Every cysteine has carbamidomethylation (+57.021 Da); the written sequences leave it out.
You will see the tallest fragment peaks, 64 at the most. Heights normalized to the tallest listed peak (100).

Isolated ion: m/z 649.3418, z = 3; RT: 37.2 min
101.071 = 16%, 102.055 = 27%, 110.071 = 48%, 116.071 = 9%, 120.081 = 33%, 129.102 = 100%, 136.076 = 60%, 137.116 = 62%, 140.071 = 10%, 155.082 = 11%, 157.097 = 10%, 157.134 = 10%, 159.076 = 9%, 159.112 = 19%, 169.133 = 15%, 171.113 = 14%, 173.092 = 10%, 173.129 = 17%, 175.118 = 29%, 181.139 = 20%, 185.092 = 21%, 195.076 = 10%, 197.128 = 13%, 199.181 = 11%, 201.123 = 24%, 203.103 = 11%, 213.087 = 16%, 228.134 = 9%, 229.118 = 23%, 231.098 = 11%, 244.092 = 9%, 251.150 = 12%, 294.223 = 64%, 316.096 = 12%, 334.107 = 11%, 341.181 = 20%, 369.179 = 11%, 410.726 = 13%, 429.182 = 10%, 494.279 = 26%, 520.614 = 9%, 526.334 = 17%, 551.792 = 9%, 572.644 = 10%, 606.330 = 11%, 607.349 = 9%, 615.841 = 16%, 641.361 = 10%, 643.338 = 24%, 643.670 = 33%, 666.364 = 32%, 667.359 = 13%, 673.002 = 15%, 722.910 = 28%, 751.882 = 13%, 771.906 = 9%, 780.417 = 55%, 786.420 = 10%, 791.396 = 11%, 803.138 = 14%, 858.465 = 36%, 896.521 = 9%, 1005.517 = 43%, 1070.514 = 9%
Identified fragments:
- 175.118: y1
- 494.279: y8 2+
- 551.792: y9 2+
- 615.841: y10 2+
- 666.364: y11 2+
- 722.910: y12 2+
- 780.417: y13 2+
- 858.465: y15 2+
- 572.644: y15 3+
- 606.330: y16 3+
- 231.098: b2
- 771.906: y13-NH3 2+
- 213.087: b2-H2O
- 369.179: b4-H2O
- 102.055: a1
- 203.103: a2
- 643.338: p-H2O 3+
- 643.670: p-NH3 3+
- 101.071: imm. Q
Possible sequences:
1. ETGVDLTKDNMALQRVR [99%]
Modified residues: none
Molecular formula: C80H140N26O28S
Calculated mass: 1945.0051 Da
Explained intensity: 31%
Backbone bonds with an ion: 9 of 16
From protein: Stress-70 protein, mitochondrial (HSPA9, P38646)

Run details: The sample under study is from Homo sapiens. The sample: material: cell lysate; method: SILAC, Q Exactive; silac pair: MCF-10A vs MCF-7. The protein sample was treated with trypsin for digestion. Spectra were acquired by HCD fragmentation.